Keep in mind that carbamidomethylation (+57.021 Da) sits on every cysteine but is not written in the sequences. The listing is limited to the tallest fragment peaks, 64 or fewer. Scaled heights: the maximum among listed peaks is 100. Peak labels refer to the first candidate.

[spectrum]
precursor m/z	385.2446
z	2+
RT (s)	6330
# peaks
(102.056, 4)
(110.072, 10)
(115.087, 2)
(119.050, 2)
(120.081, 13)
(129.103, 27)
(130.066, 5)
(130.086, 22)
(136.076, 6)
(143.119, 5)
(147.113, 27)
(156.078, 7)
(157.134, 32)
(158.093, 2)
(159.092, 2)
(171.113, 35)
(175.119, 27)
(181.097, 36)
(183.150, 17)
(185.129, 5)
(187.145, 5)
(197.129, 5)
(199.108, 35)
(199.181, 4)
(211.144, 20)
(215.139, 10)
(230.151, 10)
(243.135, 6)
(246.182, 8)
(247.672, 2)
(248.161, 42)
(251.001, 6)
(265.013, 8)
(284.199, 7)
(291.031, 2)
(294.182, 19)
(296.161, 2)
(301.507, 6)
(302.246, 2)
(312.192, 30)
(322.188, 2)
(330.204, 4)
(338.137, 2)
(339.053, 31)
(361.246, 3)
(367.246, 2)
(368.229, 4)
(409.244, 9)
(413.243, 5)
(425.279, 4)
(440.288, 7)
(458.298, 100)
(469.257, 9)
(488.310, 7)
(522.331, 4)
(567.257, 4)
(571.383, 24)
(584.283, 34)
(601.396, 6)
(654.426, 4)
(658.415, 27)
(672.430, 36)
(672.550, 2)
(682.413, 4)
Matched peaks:
y1-H2O: 129.10
y1-NH3: 130.09
y1: 147.11
a2: 171.11
b2-H2O: 181.10
int IP-CO: 183.15
int TI-CO: 187.15
int TI-H2O: 197.13
b2: 199.11
int IP: 211.14
int TI: 215.14
y2-H2O: 230.15
y2: 248.16
a3: 284.20
b3-H2O: 294.18
b3: 312.19
y3: 361.25
b4: 409.24
int TIPI: 425.28
y4-H2O: 440.29
y4: 458.30
b5: 522.33
y5: 571.38
y6-H2O: 654.43
y6: 672.43
Rank 1: PTIPITK (90%) or PTLPLTK (10%)
Modified residues: none
Calculated monoisotopic mass: 768.4745 Da
Mass error: +0.1 ppm
Explained intensity: 63%
Bonds covered: 6 of 6
Neutral mass: 768.475 Da
Order taken from the database: none

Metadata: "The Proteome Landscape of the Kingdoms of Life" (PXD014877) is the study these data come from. The sample: organism: Gallus gallus; fraction: high-pH fraction 7. The digesting enzyme was trypsin. Spectra from Q Exactive, fragmentation method HCD.